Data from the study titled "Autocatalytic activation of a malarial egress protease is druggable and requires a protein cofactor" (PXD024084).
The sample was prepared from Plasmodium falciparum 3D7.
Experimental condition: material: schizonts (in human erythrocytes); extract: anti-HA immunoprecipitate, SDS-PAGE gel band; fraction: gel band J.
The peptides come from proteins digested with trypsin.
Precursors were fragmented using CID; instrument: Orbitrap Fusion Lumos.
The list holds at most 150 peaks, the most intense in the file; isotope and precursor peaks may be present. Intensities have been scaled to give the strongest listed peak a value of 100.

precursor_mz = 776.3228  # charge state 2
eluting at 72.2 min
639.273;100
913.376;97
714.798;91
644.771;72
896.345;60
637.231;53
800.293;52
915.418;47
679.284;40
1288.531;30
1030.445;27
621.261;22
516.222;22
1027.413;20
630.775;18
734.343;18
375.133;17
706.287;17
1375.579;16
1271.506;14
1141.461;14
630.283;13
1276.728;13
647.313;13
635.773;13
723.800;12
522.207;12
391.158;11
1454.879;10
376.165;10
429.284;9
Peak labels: 639.27 -> y6; 915.42 -> y8 +YI; 1030.45 -> y9 +D; 375.13 -> b3 +MNE; 522.21 -> b4 +F; 637.23 -> b5 +D; 800.29 -> b6 +Y; 913.38 -> b7 +I; 1027.41 -> b8 +N; 1141.46 -> b9 +N; 1288.53 -> b10 +F; 621.26 -> y6-H2O; 734.34 -> y7-H2O; 896.35 -> b7-NH3; 1271.51 -> b10-NH3; 376.17 -> int(NNF); 391.16 -> int(NEF)
First choice: MNEFDYINNFSAS (99%)
Precursor mass error: -2.4 ppm
Intensity explained: 63%
Bonds covered: 8 of 12
From protein: Merozoite surface protein MSA180 (PF3D7_1014100, Q8IJQ4)
Neutral mass: 1550.631 Da
Termini: one end was not made by the enzyme
Order not shown by the fragments: M1-E3, S11-S13